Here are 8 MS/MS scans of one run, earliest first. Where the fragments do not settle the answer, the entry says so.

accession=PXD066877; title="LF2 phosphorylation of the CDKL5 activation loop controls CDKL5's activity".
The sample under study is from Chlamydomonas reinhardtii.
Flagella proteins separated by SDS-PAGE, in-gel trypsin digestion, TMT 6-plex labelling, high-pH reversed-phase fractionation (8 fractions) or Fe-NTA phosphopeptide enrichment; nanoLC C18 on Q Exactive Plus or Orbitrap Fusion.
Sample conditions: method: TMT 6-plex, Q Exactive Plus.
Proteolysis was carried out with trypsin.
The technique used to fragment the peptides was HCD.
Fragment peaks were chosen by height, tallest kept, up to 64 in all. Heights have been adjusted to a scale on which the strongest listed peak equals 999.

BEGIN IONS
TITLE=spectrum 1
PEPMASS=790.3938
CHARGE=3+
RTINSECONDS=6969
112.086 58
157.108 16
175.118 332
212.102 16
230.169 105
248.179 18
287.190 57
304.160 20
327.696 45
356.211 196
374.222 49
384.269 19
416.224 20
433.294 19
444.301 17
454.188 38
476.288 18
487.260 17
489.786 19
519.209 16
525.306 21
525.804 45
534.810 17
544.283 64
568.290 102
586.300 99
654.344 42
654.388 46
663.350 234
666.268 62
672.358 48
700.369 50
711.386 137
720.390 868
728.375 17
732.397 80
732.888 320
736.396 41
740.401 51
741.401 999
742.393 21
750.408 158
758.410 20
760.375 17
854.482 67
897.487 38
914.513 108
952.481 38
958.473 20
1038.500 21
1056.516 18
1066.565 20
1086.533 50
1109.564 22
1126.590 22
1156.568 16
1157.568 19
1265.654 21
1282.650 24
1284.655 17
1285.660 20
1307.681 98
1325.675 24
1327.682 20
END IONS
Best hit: [TMT6plex]-RAQS[Phospho]PNLAAGASSM[Oxidation]GVGAPSGR as its M+2 isotope - 90%
PTMs: a TMT 6/10/11-plex tag on the N-terminus, phosphorylation on S4 and oxidation on M14
Monoisotopic mass: 2366.1365 Da
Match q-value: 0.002
Source protein: Uncharacterized protein (CHLRE_10g439750v5, A0A2K3DAE9)
Taxon: Chlamydomonas reinhardtii
Observed mass: 2368.160 Da (M+2 peak)
Peaks accounted for: 112.086 = imm. R-NH3, 157.108 = y_1-H2O, 175.118 = y_1, 230.169 = cleaved tag, 327.696 = b_4-H3PO4(2+), 416.224 = y_4, 487.260 = y_5, 489.786 = b_7-H3PO4(2+), 525.306 = b_8-H3PO4(2+), 525.804 = b_8-H3PO4(2+) M+1, 544.283 = y_6, 654.388 = b_4-H3PO4, 700.369 = y_8, 1156.568 = y_14-CH4SO, 1157.568 = y_14-CH4SO M+1

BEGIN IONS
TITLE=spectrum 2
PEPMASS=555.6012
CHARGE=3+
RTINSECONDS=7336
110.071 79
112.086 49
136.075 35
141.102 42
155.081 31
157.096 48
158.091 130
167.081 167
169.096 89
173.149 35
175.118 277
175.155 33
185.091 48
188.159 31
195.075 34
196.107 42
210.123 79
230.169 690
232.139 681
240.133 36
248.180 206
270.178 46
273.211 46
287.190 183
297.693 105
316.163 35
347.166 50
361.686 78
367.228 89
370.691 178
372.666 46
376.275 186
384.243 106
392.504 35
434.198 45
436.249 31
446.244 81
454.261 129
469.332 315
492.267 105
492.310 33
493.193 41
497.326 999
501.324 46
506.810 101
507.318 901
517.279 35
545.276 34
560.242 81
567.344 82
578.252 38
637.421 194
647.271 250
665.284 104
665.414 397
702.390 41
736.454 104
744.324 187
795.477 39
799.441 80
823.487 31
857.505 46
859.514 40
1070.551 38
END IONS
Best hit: [TMT6plex]-GPLPAASPS[Phospho]GSSN[Deamidated]GR - 55%
Observed mass: 1663.782 Da
Peaks accounted for: 112.086 = imm. R-NH3, 141.102 = internal PA-CO, 157.096 = internal SP-CO, 158.091 = y_1-NH3, 167.081 = internal SP-H2O, 169.096 = internal PA, 175.118 = y_1, 185.091 = internal SP, 230.169 = cleaved tag, 232.139 = y_2, 240.133 = internal PAA, 287.190 = b_1, 347.166 = y_3, 372.666 = y_8-H3PO4(2+), 384.243 = b_2, 434.198 = y_4, 469.332 = a_3, 497.326 = b_3, 560.242 = y_6-H2O, 578.252 = y_6, 637.421 = a_5, 647.271 = y_7-H3PO4, 665.414 = b_5, 736.454 = b_6, 744.324 = y_8-H3PO4, 823.487 = b_7

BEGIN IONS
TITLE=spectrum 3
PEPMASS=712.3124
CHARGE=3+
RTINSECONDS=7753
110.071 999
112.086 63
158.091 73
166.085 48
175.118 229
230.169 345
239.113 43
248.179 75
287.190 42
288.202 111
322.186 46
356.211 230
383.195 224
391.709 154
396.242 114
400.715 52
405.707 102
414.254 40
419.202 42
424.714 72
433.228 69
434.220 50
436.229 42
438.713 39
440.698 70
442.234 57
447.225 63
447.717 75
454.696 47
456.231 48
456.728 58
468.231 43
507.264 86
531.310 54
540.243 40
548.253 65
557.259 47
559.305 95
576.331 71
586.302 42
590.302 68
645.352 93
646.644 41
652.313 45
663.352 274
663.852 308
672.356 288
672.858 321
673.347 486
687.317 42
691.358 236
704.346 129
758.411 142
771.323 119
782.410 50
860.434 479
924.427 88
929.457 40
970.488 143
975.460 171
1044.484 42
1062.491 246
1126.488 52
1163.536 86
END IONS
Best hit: [TMT6plex]-PS[Phospho]YNHTSNGVNM[Oxidation]ANFR as its M+1 isotope - 40% / [TMT6plex]-PSYNHTS[Phospho]N[Deamidated]GVNM[Oxidation]ANFR - 30%
Observed mass: 2133.915 Da (M+1 peak)
Peaks accounted for (first sequence): 110.071 = imm. H, 112.086 = imm. R-NH3, 158.091 = y_1-NH3, 175.118 = y_1, 230.169 = cleaved tag, 322.186 = y_2, 396.242 = b_2-H3PO4, 405.707 = b_5-H3PO4(2+), 419.202 = y_3-NH3, 436.229 = y_3, 454.696 = b_5(2+), 456.231 = b_6-H3PO4(2+), 456.728 = b_6-H3PO4(2+) M+1, 507.264 = y_4, 559.305 = b_3-H3PO4, 590.302 = y_5-CH4SO, 673.347 = b_4-H3PO4, 704.346 = y_6-CH4SO, 771.323 = b_4, 860.434 = y_8-CH4SO, 924.427 = y_8

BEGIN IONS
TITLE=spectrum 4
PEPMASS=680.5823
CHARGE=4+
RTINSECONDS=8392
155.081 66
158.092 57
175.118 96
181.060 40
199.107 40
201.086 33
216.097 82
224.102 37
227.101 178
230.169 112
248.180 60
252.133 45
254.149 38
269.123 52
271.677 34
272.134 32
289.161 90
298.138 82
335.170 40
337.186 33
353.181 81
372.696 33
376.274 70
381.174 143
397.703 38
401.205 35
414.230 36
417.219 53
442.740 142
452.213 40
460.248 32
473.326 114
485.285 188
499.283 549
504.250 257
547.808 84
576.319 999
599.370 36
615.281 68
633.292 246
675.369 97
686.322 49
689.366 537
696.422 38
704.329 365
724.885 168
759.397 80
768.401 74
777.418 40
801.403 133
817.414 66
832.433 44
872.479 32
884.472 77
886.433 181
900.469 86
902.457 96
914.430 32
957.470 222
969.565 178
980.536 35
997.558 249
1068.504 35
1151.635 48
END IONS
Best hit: [TMT6plex]-RPSQEGLPGPEASQAS[Phospho]LAESQGGR as its M+1 isotope - 99%
PTMs: a TMT 6/10/11-plex tag on the N-terminus and phosphorylation on S16
Monoisotopic mass: 2717.2973 Da
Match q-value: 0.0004
Observed mass: 2718.300 Da (M+1 peak)
Peaks accounted for: 155.081 = internal PG, 158.092 = y_1-NH3, 175.118 = y_1, 199.107 = internal PE-CO, 201.086 = internal EA, 216.097 = internal SQ, 227.101 = internal PE, 230.169 = cleaved tag, 252.133 = internal PGP, 272.134 = y_3-NH3, 289.161 = y_3, 298.138 = internal PEA, 381.174 = internal PGPE, 414.230 = b_5(2+), 417.219 = y_4, 442.740 = b_6(2+), 452.213 = internal PGPEA, 499.283 = b_7(2+), 504.250 = y_5, 547.808 = b_8(2+), 576.319 = b_9(2+), 615.281 = y_6-H2O, 633.292 = y_6, 686.322 = y_7-H2O, 689.366 = b_11(2+), 704.329 = y_7, 724.885 = b_12(2+), 759.397 = b_13-H2O(2+), 768.401 = b_13(2+), 817.414 = y_8, 832.433 = b_14(2+), 884.472 = b_6, 886.433 = y_9-H3PO4, 902.457 = b_16-H3PO4(2+), 957.470 = y_10-H3PO4, 969.565 = a_7, 980.536 = b_7-NH3, 997.558 = b_7, 1151.635 = b_9

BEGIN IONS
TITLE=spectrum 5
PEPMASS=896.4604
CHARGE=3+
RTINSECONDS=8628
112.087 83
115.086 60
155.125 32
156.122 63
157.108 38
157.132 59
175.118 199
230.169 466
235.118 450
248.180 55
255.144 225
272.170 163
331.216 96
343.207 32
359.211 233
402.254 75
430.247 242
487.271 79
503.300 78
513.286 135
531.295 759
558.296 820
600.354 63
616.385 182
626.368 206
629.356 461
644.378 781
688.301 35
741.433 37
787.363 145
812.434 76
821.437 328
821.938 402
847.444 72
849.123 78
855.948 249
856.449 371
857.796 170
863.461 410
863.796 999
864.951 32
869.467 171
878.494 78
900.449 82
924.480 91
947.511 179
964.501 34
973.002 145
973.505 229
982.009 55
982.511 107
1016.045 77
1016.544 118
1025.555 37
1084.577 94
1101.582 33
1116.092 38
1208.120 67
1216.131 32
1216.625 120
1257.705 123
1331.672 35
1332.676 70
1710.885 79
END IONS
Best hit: [TMT6plex]-EATLPHS[Phospho]PTADK[TMT6plex]LGGDGGTAPR as its M+1 isotope - 98%
PTMs: a TMT 6/10/11-plex tag on the N-terminus, phosphorylation on S7 and a TMT 6/10/11-plex tag on K12
Monoisotopic mass: 2685.3529 Da
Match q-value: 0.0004
Source protein: PAS domain-containing protein (CHLRE_17g708000v5, A0A2K3CPE2)
Taxon: Chlamydomonas reinhardtii
Observed mass: 2686.359 Da (M+1 peak)
Peaks accounted for: 112.087 = imm. R-NH3, 157.108 = y_1-H2O, 175.118 = y_1, 230.169 = cleaved tag, 235.118 = internal PH, 255.144 = y_2-NH3, 272.170 = y_2, 331.216 = a_1, 343.207 = y_3, 359.211 = b_1, 402.254 = a_2, 430.247 = b_2, 503.300 = a_3, 513.286 = b_3-H2O, 531.295 = b_3, 558.296 = y_6, 616.385 = a_4, 626.368 = b_4-H2O, 629.356 = y_11(2+), 644.378 = b_4, 741.433 = b_5, 787.363 = y_9, 812.434 = y_15-H2O(2+), 821.437 = y_15(2+), 821.938 = y_15(2+) M+1, 855.948 = y_16-H3PO4(2+), 856.449 = y_16-H3PO4(2+) M+1, 863.461 = precursor-H3PO4(3+), 863.796 = precursor-H3PO4(3+) M+1, 878.494 = b_6, 900.449 = y_10, 924.480 = y_17-H3PO4(2+), 947.511 = b_7-H3PO4, 973.002 = y_18-H3PO4(2+), 973.505 = y_18-H3PO4(2+) M+1, 1016.045 = b_16-H3PO4(2+), 1016.544 = b_16-H3PO4(2+) M+1, 1257.705 = y_11, 1331.672 = b_11-H3PO4, 1332.676 = b_11-H3PO4 M+1, 1710.885 = y_16-H3PO4

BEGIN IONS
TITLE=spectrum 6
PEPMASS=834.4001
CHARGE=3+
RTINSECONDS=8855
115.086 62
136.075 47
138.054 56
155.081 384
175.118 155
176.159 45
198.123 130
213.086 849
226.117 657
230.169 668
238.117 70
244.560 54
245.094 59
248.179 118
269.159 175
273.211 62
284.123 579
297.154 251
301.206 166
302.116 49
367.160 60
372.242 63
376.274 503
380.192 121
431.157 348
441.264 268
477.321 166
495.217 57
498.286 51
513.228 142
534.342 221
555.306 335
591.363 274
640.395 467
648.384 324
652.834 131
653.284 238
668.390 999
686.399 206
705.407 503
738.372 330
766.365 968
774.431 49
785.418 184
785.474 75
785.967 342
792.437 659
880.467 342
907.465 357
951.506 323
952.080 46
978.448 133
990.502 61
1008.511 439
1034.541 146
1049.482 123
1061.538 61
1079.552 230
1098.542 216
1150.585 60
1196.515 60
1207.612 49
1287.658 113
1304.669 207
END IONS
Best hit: [TMT6plex]-AAS[Phospho]GGLPDAM[Oxidation]PGAATDSGGGGTK[TMT6plex] as its M+1 isotope - 99%
PTMs: a TMT 6/10/11-plex tag on the N-terminus, phosphorylation on S3, oxidation on M10 and a TMT 6/10/11-plex tag on K23
Monoisotopic mass: 2499.1718 Da
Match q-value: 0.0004
Source protein: Uncharacterized protein (CHLRE_11g479550v5, A0A2K3D8K9)
Taxon: Chlamydomonas reinhardtii
Observed mass: 2500.178 Da (M+1 peak)
Peaks accounted for: 155.081 = internal PG, 213.086 = internal PD, 226.117 = internal PGA, 230.169 = cleaved tag, 245.094 = internal M[Oxidation]P, 273.211 = a_1, 284.123 = internal PDA, 297.154 = internal PGAA, 301.206 = b_1, 302.116 = internal M[Oxidation]PG, 372.242 = b_2, 376.274 = y_1, 431.157 = internal PDAM[Oxidation], 441.264 = b_3-H3PO4, 477.321 = y_2, 498.286 = b_4-H3PO4, 513.228 = internal PGAATD, 534.342 = y_3, 555.306 = b_5-H3PO4, 591.363 = y_4, 648.384 = y_5, 652.834 = y_13(2+), 653.284 = b_5, 668.390 = b_6-H3PO4, 705.407 = y_6, 738.372 = a_6, 766.365 = b_6, 774.431 = y_7-H2O, 792.437 = y_7, 880.467 = b_8-H3PO4, 907.465 = y_8, 951.506 = b_9-H3PO4, 978.448 = b_8, 990.502 = y_9-H2O, 1008.511 = y_9, 1049.482 = b_9, 1061.538 = y_10-H2O, 1079.552 = y_10, 1098.542 = b_10-H3PO4, 1150.585 = y_11, 1196.515 = b_10, 1207.612 = y_12, 1304.669 = y_13

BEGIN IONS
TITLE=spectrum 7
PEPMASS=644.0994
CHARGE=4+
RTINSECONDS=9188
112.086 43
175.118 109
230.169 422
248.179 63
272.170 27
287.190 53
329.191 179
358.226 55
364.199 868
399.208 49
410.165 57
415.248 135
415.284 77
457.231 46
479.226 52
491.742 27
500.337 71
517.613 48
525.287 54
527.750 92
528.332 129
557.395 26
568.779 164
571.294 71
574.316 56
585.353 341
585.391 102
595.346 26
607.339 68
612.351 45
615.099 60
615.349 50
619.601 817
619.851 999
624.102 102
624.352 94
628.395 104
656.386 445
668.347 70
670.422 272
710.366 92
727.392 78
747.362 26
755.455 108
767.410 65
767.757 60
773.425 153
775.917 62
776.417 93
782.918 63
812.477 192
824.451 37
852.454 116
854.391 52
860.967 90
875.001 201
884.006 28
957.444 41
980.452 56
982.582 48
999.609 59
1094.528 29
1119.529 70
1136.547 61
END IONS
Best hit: [TMT6plex]-GAGLGAVGLGK[TMT6plex]PGS[Phospho]AN[Deamidated]GGAGRPGR - 90%
PTMs: a TMT 6/10/11-plex tag on the N-terminus, a TMT 6/10/11-plex tag on K11, phosphorylation on S14 and deamidation on N16
Monoisotopic mass: 2572.3641 Da
Mass error: +1.7 ppm
Source protein: Uncharacterized protein (CHLRE_04g217914v5, A0A2K3DTF4)
Taxon: Chlamydomonas reinhardtii
Observed mass: 2572.368 Da
Peaks accounted for: 112.086 = imm. R-NH3, 175.118 = y_1, 230.169 = cleaved tag, 287.190 = b_1, 329.191 = y_3, 358.226 = b_2, 364.199 = y_8(2+), 415.248 = b_3, 415.284 = internal GK[TMT6plex], 457.231 = y_10(2+), 491.742 = y_11-H3PO4(2+), 500.337 = a_4, 525.287 = y_5-NH3, 528.332 = b_4, 568.779 = y_13-H3PO4(2+), 585.353 = b_5, 585.391 = internal GLGK[TMT6plex], 619.601 = precursor-H3PO4(4+), 619.851 = precursor-H3PO4(4+) M+1, 628.395 = a_6, 656.386 = b_6, 670.422 = b_11(2+), 710.366 = y_8-NH3, 727.392 = y_8, 755.455 = b_7, 775.917 = y_15-H3PO4(2+), 776.417 = y_15-H3PO4(2+) M+1, 812.477 = b_8, 860.967 = y_17-H3PO4(2+), 875.001 = b_16-H3PO4(2+), 982.582 = b_10, 1136.547 = y_13-H3PO4

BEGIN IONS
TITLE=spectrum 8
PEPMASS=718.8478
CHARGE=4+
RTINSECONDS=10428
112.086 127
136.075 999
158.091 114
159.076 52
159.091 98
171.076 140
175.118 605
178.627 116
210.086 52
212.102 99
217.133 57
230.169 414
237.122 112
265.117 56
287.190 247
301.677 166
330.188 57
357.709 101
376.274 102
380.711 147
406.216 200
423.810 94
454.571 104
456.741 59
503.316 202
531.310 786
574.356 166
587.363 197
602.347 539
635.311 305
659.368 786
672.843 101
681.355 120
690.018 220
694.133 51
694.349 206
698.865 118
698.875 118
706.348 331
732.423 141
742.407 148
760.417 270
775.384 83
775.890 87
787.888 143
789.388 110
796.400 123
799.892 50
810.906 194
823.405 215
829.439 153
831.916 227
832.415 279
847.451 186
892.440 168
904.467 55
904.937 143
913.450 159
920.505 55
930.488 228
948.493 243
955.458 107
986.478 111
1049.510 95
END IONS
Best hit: [TMT6plex]-GPFAGTSTYATEYRPRT[Phospho]APAYER as its M+1 isotope - 95%
PTMs: a TMT 6/10/11-plex tag on the N-terminus and phosphorylation on T17
Monoisotopic mass: 2870.3592 Da
Source protein: Uncharacterized protein (CHLRE_06g278194v5, A8J907)
Taxon: Chlamydomonas reinhardtii
Observed mass: 2871.362 Da (M+1 peak)
Peaks accounted for: 112.086 = imm. R-NH3, 136.075 = imm. Y, 158.091 = y_1-NH3, 159.076 = internal GT, 175.118 = y_1, 230.169 = cleaved tag, 237.122 = internal TY-CO, 265.117 = internal TY, 287.190 = b_1, 503.316 = a_3, 531.310 = b_3, 574.356 = a_4, 602.347 = b_4, 635.311 = y_5, 659.368 = b_5, 681.355 = y_11-H3PO4(2+), 706.348 = y_6, 732.423 = a_6, 742.407 = b_6-H2O, 760.417 = b_6, 789.388 = y_7-H3PO4, 796.400 = y_13-H3PO4(2+), 829.439 = b_7-H2O, 831.916 = y_14-H3PO4(2+), 832.415 = y_14-H3PO4(2+) M+1, 847.451 = b_7, 913.450 = y_15-H3PO4(2+), 920.505 = a_8, 930.488 = b_8-H2O, 948.493 = b_8